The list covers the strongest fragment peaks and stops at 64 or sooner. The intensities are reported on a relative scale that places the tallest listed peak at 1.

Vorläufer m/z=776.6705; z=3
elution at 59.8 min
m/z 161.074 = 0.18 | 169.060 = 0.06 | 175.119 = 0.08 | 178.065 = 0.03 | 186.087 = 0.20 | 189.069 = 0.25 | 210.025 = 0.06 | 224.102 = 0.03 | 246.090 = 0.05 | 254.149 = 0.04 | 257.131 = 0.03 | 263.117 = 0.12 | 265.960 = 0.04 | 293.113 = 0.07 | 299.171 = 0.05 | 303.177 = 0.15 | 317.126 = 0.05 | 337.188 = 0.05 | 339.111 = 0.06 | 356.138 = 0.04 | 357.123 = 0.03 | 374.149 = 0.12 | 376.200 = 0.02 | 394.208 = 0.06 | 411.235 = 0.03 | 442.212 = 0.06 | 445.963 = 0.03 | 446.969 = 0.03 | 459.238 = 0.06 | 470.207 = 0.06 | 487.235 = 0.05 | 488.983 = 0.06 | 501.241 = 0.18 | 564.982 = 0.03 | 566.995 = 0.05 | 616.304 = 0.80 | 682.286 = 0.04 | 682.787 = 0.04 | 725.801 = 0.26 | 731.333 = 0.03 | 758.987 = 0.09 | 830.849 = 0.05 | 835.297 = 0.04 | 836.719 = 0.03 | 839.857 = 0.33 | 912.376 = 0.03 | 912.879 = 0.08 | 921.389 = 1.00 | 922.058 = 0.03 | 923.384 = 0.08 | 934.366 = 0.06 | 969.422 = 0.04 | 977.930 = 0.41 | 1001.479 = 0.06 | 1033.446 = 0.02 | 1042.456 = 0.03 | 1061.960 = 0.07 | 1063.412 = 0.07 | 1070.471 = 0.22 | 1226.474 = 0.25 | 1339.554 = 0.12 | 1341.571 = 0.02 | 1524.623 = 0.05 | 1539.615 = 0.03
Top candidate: GMGQIYEVSSC[+57.0215]DNRDPSEQR, 0.99
Mods: carbamidomethylation on C11; Molecular formula: C92H146N30O37S2; Explained intensity: 74%; Bonds covered: 12 of 19; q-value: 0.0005; Organism: Homo sapiens; Order taken from the database: G1-M2, E7-V8, S10-D12, N13-R14, P16-E18
Ions assigned:
  161.074 a2
  175.119 y1
  186.087 internal GQ
  189.069 b2
  246.090 b3
  293.113 internal YE
  299.171 internal GQI
  303.177 y2
  317.126 internal MGQ
  356.138 b4-H2O
  357.123 b4-NH3
  374.149 b4
  459.238 a5
  470.207 b5-NH3
  487.235 b5
  501.241 y8(2+)
  616.304 y5
  682.286 y11(2+)
  682.787 y11(2+) 13C
  725.801 y12(2+)
  731.333 y6
  830.849 y14-H2O(2+)
  839.857 y14(2+)
  912.376 y15-H2O(2+)
  912.879 y15-NH3(2+)
  921.389 y15(2+)
  969.422 y16-NH3(2+)
  977.930 y16(2+)
  1001.479 y8
  1033.446 y17-NH3(2+)
  1061.960 y18-NH3(2+)
  1070.471 y18(2+)

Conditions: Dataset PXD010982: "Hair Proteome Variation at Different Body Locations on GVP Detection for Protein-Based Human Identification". Source species: Homo sapiens. The study examines how the hair proteome varies between body locations (head, arm, pubic) and whether this affects detection of genetically variant peptides used for protein-based human identification. Single one-inch hairs from three individuals, four replicate hairs per body location, were analysed by bottom-up proteomics, including one replicate set prepared by protein/DNA co-extraction. The sample: material: hair. Enzyme: trypsin. Setup: Q Exactive, HCD.